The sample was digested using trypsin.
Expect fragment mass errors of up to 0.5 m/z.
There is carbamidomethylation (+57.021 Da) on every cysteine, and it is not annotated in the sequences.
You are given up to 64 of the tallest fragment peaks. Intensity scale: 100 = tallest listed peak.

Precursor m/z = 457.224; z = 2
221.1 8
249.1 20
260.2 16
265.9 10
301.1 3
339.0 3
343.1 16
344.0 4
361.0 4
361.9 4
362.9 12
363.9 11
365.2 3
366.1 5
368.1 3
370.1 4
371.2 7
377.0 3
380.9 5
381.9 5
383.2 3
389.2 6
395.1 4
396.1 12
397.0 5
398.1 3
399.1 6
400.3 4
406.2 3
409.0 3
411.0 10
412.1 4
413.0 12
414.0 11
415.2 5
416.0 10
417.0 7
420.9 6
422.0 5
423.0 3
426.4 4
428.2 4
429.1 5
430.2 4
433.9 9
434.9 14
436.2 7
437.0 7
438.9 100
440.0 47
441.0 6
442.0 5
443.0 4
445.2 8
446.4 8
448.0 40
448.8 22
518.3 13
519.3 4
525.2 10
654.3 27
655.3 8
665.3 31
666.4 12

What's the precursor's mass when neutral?
It comes to 912.433 Da, via (m/z − 1.00728) × 2.

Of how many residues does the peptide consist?
Residue count: 7.

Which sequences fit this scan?
(-17.03)-QHFEEIK (prob. 90%)

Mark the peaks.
[(260.2, "y_2 +IK"), (389.2, "y_3 +E"), (518.3, "y_4 +E"), (665.3, "y_5 +F"), (249.1, "b_2 +(-17.03)-QH"), (396.1, "b_3 +F"), (525.2, "b_4 +E"), (654.3, "b_5 +E"), (371.2, "y_3-H2O"), (221.1, "a_2"), (368.1, "a_3"), (448.0, "precursor-H2O++"), (519.3, "y_4 M+1"), (655.3, "b_5 M+1"), (666.4, "y_5 M+1")]